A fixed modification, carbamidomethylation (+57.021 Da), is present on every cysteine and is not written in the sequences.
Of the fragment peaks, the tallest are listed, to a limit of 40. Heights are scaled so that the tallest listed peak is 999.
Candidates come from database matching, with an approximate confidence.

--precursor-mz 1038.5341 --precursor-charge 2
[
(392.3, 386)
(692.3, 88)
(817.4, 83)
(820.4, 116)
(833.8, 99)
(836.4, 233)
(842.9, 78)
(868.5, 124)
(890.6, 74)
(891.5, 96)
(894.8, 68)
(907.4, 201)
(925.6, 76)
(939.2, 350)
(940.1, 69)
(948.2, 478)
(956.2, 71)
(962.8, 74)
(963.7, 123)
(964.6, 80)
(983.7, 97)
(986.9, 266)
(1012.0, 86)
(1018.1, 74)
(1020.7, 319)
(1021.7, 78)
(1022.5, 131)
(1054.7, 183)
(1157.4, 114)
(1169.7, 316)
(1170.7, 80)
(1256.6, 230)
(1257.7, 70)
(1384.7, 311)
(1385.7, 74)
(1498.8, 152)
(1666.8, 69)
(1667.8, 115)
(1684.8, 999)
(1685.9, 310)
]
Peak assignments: 392.3 y3, 692.3 y6, 820.4 y8, 842.9 b17(2+), 868.5 b8, 890.6 y9-17, 891.5 b18(2+), 907.4 y9, 925.6 y18(2+), 948.2 b19(2+), 983.7 b9, 1022.5 y10, 1054.7 b10, 1169.7 b11, 1170.7 b11 isotope, 1256.6 b12, 1257.7 b12 isotope, 1384.7 b14, 1385.7 b14 isotope, 1498.8 b15, 1666.8 b17-18, 1667.8 b17-17, 1684.8 b17, 1685.9 b17 isotope
Proposed sequence: LLTTIVARDADSGANGEPLY
Conf.: almost certain, 99%
Close rivals: n/a
PTMs: none; Formula: C90H146N24O32; Precursor mass error: +0.1 ppm; Cleavages seen: 11 of 19; Protein: Protocadherin-12 (PCDH12, Q9NPG4)

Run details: Species: Homo sapiens. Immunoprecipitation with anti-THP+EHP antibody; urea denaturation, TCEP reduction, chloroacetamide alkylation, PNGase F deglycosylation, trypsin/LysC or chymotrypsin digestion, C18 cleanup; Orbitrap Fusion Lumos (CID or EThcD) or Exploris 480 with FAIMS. Sample conditions: method: Orbitrap Fusion Lumos, chymotrypsin digest, CID. Proteins were proteolysed with chymotrypsin. For these spectra the fragmentation method was CID. The fragment scans are low resolution (about ±0.5 m/z).